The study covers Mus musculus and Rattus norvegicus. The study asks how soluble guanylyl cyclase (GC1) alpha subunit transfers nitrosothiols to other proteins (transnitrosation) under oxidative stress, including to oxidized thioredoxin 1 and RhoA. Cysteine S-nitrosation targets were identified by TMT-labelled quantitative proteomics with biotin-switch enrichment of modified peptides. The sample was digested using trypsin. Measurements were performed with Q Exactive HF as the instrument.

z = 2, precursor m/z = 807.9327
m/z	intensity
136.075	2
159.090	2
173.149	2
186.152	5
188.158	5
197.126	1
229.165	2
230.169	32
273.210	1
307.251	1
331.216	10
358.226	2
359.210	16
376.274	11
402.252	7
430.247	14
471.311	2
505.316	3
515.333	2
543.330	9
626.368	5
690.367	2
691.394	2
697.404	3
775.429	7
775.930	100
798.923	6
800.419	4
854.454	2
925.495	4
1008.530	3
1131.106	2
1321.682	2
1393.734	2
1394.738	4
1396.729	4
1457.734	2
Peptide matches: {"[+229.1629]-EALM[+15.9949]AYWEK[+229.1629]": "confident, 99%"}
Chemical formula: C69[13C]8H117N13[15N]2O20S | Theoretical neutral mass: 1613.8529 Da | Matched intensity: 82% | Backbone bonds with an ion: 8 of 8 | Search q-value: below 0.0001 | Neutral mass: 1613.851 Da | Residues whose order the peaks leave open: none
Fragment matches:
136.075	imm(Y)
159.090	imm(W)
230.169	cleaved tag
331.216	a1
359.210	b1
376.274	y1
402.252	a2
430.247	b2
505.316	y2
515.333	a3
543.330	b3
626.368	b4-CH4SO
690.367	b4
691.394	y3
697.404	b5-CH4SO
775.930	precursor-CH4SO 2+
798.923	precursor-H2O 2+
854.454	y4
925.495	y5
1008.530	y6-CH4SO